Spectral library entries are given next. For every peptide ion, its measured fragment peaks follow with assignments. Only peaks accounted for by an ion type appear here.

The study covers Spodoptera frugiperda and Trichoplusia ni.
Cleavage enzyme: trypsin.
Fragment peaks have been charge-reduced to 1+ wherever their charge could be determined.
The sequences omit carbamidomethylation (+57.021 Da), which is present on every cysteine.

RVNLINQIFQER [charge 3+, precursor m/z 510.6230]
- 120.080   10 b2-NH3++
- 158.094   4 y1-NH3
- 175.119   15 y1
- 370.221   12 b3
- 432.224   10 y3
- 455.312   17 a4
- 483.304   71 b4
- 562.263   3 y4-NH3
- 568.394   10 a5
- 579.289   100 y4
- 596.387   40 b5
- 692.381   26 y5
- 710.435   14 b6
- 820.434   9 y6
- 821.461   17 b7-NH3
- 838.490   38 b7
- 917.458   10 y7-NH3
- 934.477   25 y7
P(correct): 99%